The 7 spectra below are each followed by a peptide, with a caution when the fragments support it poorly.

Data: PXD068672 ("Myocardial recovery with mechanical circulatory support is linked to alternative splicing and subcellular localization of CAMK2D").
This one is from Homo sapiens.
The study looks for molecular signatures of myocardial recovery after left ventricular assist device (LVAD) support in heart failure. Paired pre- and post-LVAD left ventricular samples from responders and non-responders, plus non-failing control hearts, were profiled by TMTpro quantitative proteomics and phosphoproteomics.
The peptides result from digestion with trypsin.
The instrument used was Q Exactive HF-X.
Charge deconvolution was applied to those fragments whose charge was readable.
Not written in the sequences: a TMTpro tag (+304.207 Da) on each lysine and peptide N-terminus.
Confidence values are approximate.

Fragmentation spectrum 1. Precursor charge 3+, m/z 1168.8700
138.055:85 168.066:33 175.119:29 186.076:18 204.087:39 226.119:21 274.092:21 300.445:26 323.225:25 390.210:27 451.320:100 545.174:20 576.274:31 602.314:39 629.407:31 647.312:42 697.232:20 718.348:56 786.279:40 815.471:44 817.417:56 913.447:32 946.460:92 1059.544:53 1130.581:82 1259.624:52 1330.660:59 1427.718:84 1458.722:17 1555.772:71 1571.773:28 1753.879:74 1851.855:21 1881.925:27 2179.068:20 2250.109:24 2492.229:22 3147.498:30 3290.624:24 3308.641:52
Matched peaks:
175.12	y1+
390.21	y4+
576.27	y6+
647.31	y7+
718.35	y8+
817.42	y9+
946.46	y10+
1059.54	y11+
1130.58	y12+
1259.62	y13+
1330.66	y14+
1458.72	y15+
1555.77	y16+
913.45	b5+
1881.93	y20-H3PO4+
629.41	b3-H3PO4+
815.47	b5-H3PO4+
1427.72	b11-H3PO4+
1571.77	b13-H3PO4+
1851.86	b15-H3PO4+
226.12	int PQ
Call: RVS[Phospho]GEPQQSGDGSLS[Phospho]PQAEAIEVAAGESAGR - high, 95%
Elemental formula: C131[13C]7H229N41[15N]2O59P2; Calculated mass: 3503.5892 Da; Precursor mass error: -0.3 ppm; Protein: Chloride intracellular channel protein 6 (CLIC6, Q96NY7); Location: 291-321

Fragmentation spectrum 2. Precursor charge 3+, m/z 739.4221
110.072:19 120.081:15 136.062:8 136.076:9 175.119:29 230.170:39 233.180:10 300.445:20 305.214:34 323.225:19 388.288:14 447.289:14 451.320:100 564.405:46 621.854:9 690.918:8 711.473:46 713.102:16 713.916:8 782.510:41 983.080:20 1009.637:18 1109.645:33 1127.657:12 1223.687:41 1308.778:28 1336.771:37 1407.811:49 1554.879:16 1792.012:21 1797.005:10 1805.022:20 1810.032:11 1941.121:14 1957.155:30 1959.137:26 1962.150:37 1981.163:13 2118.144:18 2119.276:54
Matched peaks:
451.32	y1+
564.41	y2+
711.47	y3+
782.51	y4+
1009.64	y6+
447.29	b3-H3PO4++
1109.65	b5-H3PO4+
1223.69	b6-H3PO4+
1336.77	b7-H3PO4+
1407.81	b8-H3PO4+
1554.88	b9-H3PO4+
120.08	F immonium
305.21	whole tag
Call: SKS[Phospho]TDNLAFLK - moderate, 65%; S[Phospho]KSTDNLAFLK - very low, 35%
Protein: Isoform 6 of Spermatogenesis-associated protein 13 (SPATA13, Q96N96-6); Location: 252-262

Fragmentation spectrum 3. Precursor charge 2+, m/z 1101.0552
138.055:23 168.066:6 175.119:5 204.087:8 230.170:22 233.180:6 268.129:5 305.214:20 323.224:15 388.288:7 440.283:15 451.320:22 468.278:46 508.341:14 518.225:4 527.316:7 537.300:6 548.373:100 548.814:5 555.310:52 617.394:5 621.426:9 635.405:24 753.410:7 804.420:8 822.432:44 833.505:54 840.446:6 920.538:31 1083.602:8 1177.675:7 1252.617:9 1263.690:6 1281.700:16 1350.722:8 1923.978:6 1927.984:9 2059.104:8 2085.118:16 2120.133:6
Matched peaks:
451.32	y1+
548.37	y2+
635.41	y3+
833.51	y5+
920.54	y6+
1083.60	y7+
1281.70	y9+
468.28	b1+
555.31	b2+
753.41	b4+
617.39	y3-H2O+
1263.69	y9-H2O+
1350.72	y10-H3PO4+
537.30	b2-H2O+
822.43	b5-H3PO4+
440.28	a1+
527.32	a2+
305.21	whole tag
Call: YSPTS[Phospho]PTYSPTSPK - high, 95%
Elemental formula: C84[13C]14H152N17[15N]4O33P; Calculated mass: 2200.0950 Da; Precursor mass error: +0.4 ppm; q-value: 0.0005; Protein: DNA-directed RNA polymerase II subunit RPB1 (POLR2A, P24928)

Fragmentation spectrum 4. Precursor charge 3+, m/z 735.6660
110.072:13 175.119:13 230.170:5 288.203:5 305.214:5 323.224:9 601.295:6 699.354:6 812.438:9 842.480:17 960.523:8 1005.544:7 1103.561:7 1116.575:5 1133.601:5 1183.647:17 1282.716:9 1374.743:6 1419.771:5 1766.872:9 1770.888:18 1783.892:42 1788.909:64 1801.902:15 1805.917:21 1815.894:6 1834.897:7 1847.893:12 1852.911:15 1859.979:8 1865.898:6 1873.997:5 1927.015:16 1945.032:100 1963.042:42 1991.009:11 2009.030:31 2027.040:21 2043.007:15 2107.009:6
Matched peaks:
175.12	y1+
699.35	y6-CH4SO+
812.44	y7-CH4SO+
305.21	whole tag
Call: S[Phospho]VSRGSY[Phospho]QLQAQM[Oxidation]NR - very low, 15%; SVSRGS[Phospho]Y[Phospho]QLQAQM[Oxidation]NR - very low, 15%; SVS[Phospho]RGSY[Phospho]QLQAQM[Oxidation]NR - very low, 15%; other - low, 55%

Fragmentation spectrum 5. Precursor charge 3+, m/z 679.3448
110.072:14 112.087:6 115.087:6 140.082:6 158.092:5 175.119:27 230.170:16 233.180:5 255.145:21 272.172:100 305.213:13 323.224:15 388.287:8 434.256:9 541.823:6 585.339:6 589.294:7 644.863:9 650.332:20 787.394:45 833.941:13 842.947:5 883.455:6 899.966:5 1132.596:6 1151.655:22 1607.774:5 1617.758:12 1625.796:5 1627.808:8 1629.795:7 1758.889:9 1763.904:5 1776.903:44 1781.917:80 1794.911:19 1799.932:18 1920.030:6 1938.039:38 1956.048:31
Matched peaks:
175.12	y1+
272.17	y2+
589.29	y5+
787.39	y7+
434.26	b1+
650.33	b3+
541.82	b4++
158.09	y1-NH3+
255.15	y2-NH3+
644.86	y9-H3PO4++
1151.66	b5-H3PO4+
833.94	b10-H3PO4++
112.09	R-NH3 immonium
305.21	whole tag
Call: ETDKS[Phospho]PTSTEPR - very high, 98%
Elemental formula: C70[13C]14H141N18[15N]4O33P; Calculated mass: 2035.0120 Da; Precursor mass error: +0.3 ppm; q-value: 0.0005; Protein: Centriole, cilia and spindle-associated protein (CCSAP, Q6IQ19); Location: 141-152

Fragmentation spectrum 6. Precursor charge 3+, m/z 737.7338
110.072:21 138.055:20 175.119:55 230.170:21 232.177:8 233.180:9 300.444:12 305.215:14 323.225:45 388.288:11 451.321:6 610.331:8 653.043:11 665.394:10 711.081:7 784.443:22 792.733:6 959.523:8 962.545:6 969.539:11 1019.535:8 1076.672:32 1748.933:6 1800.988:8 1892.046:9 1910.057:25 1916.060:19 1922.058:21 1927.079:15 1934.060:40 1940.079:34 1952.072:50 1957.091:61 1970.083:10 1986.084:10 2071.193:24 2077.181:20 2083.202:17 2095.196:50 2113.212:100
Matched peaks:
175.12	y1+
784.44	y6+
1076.67	b5+
1922.06	b12+
665.39	b8-H3PO4++
305.22	whole tag
Call: KGPGQPSS[Phospho]PQRLDR - moderate, 75%; KGPGQPS[Phospho]SPQRLDR - very low, 15%
Protein: CD2 antigen cytoplasmic tail-binding protein 2 (CD2BP2, O95400); Location: 188-201

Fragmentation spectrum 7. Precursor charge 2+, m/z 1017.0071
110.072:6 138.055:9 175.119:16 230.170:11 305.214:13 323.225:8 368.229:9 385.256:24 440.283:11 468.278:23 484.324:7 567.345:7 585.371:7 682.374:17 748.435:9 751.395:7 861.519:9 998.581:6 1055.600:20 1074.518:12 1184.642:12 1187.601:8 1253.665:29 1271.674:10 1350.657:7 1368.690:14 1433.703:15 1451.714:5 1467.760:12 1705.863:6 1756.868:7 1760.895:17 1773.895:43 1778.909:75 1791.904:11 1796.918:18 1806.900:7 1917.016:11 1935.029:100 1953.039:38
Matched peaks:
175.12	y1+
385.26	y3+
484.32	y4+
585.37	y5+
748.44	y6+
861.52	y7+
998.58	y8+
1055.60	y9+
1184.64	y10+
468.28	b1+
567.35	b2+
682.37	b3+
368.23	y3-NH3+
1253.67	y11-H3PO4+
1368.69	y12-H3PO4+
1467.76	y13-H3PO4+
751.40	b4-H3PO4+
1074.52	b7-H3PO4+
1187.60	b8-H3PO4+
1350.66	b9-H3PO4+
1451.71	b10-H3PO4+
440.28	a1+
110.07	H immonium
305.21	whole tag
Call: YVDS[Phospho]EGHLYTVPIR - very high, 99%
Elemental formula: C83[13C]7H139N20[15N]2O29P; Calculated mass: 2031.9991 Da; Precursor mass error: +0.2 ppm; Protein: Caveolin-1 (CAV1, Q03135); Location: 6-19